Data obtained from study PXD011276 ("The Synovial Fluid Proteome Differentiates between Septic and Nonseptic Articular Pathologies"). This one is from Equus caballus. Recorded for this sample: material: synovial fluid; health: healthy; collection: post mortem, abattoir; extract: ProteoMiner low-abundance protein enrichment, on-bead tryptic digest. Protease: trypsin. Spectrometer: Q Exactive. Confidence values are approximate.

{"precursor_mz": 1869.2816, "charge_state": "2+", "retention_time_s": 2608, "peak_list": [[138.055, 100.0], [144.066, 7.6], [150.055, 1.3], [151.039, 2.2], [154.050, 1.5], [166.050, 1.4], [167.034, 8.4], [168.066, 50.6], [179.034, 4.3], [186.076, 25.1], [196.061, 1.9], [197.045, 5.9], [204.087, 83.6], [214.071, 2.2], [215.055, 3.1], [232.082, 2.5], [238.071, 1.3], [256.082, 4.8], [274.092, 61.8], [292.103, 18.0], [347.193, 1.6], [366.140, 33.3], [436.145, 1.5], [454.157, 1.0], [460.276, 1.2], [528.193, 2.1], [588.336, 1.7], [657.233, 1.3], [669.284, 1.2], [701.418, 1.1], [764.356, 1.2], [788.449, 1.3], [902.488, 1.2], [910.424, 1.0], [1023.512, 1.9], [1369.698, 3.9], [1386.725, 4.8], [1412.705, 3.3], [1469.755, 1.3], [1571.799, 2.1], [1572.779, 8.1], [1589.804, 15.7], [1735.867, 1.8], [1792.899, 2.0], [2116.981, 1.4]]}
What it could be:
- QELN(+2350.83)NSLQLAEK [90%]
Modified residues: an N-glycan of composition HexNAc4Hex5Fuc1NeuAc2 on N4
Theoretical neutral mass: 3736.5454 Da
Error: +0.9 ppm
Explained intensity: 87%
Bonds covered: 6 of 11
Species: Equus caballus
Residues the ladder does not order: Q1-N4, A10-K12
Explained peaks:
HexNAc fragment oxonium: 138.055
HexNAc fragment oxonium: 144.066
HexNAc-2H2O oxonium: 168.066
HexNAc-H2O oxonium: 186.076
HexNAc oxonium: 204.087
NeuAc-H2O oxonium: 274.092
NeuAc oxonium: 292.103
y3+: 347.193
HexHexNAc oxonium: 366.140
y4+: 460.276
Hex2HexNAc oxonium: 528.193
y5+: 588.336
HexHexNAcNeuAc oxonium: 657.233
b6-NH3+: 669.284
y6+: 701.418
y7+: 788.449
y8+: 902.488
b8-NH3+: 910.424
b9-NH3+: 1023.512
Y0+: 1386.725
Y1+: 1589.804
Y1+Fuc+: 1735.867
Y2+: 1792.899
Y4+: 2116.981